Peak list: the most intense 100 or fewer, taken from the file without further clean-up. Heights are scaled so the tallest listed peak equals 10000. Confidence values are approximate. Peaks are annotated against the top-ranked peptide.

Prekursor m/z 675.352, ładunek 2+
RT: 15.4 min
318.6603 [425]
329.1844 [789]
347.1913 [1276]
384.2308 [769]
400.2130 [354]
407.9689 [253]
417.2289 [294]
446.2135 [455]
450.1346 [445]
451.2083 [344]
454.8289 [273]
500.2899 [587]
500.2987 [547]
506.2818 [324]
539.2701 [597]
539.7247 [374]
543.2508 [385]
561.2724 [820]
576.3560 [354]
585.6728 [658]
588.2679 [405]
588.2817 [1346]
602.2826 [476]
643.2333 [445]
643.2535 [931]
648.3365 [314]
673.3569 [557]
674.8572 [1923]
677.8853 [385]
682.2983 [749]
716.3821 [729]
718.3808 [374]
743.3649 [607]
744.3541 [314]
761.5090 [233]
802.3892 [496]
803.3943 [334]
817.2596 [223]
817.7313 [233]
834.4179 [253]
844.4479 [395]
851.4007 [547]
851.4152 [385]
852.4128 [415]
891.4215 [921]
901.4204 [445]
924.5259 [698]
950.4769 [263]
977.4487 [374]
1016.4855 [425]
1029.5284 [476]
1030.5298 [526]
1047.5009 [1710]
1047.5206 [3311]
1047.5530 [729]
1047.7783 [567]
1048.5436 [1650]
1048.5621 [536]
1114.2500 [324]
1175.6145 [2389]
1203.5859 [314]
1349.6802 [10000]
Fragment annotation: y3 +EAK = 347.1913, y7 = 851.4152, y8 +V = 950.4769, y9 +P = 1047.5206, y10 +K = 1175.6145, b4 = 400.2130, b7 +VDE = 743.3649, b11 = 1203.5859, y3-H2O = 329.1844, y6-H2O = 718.3808, y9-H2O = 1029.5284, precursor = 1349.6802, int(PVDEF) = 588.2679, y7+i = 852.4128, y9-H2O+i = 1030.5298
Proposed sequence: SSKPVDEFLEAK
Confidence: 0.99
Next best: -
Chemical formula: C60H96N14O21
Calculated monoisotopic mass: 1348.6874 Da
Share of listed intensity explained: 45%
Measured neutral mass: 1348.689 Da

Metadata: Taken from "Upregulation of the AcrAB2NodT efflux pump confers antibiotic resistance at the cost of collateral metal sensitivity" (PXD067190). Sample species: Caulobacter vibrioides. The sample: material: whole cells (total protein fraction). Proteolytic enzyme: trypsin. Mass spectrometer: timsTOF Pro.